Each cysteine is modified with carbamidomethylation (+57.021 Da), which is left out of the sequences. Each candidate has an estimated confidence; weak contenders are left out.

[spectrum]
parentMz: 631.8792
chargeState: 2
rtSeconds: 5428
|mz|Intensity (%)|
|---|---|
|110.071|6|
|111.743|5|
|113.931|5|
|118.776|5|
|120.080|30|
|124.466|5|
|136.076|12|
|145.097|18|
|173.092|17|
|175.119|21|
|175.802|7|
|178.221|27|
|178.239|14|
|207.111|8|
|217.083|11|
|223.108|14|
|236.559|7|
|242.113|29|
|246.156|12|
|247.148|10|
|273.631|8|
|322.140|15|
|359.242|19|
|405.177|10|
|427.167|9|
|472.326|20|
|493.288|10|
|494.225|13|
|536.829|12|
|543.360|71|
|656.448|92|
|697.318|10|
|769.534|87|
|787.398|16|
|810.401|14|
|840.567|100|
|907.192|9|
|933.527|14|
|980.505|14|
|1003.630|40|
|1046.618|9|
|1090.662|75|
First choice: ATSYALLALLAR
Confidence in the match: very strong
Could also be: nothing close
Modifications: none; Chemical formula: C58H99N15O16; Theoretical neutral mass: 1261.7394 Da; Error: +3.5 ppm; Explained intensity: 71%; Protein: Complement C3 (C3, Q2UVX4); Location: 1231-1242; Taxon: Bos taurus; Observed mass: 1261.744 Da; Peptide ends: one end was not made by the enzyme; Stretches of unproven order: A1-T2
Fragment annotation:
* 136.08 = Imm-Y
* 145.10 = a2+
* 173.09 = b2+
* 175.12 = y1+
* 242.11 = b3-H2O+
* 246.16 = y2+
* 322.14 = int. SYA
* 359.24 = y3+
* 405.18 = b4-H2O+
* 472.33 = y4+
* 494.23 = b5+
* 536.83 = y10-H2O++
* 543.36 = y5+
* 656.45 = y6+
* 769.53 = y7+
* 840.57 = y8+
* 1003.63 = y9+
* 1090.66 = y10+

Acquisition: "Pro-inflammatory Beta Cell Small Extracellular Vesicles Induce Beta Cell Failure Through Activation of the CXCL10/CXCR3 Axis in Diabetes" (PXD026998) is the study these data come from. Material from Mus musculus was analysed. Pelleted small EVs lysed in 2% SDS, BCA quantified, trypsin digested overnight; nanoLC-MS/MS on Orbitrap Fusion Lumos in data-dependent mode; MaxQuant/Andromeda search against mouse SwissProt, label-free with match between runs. Conditions of this sample: strain: MIN6; material: small extracellular vesicles from beta cells. Protein cleavage by trypsin. Peptides were fragmented with HCD and the spectra were recorded on Orbitrap Fusion Lumos.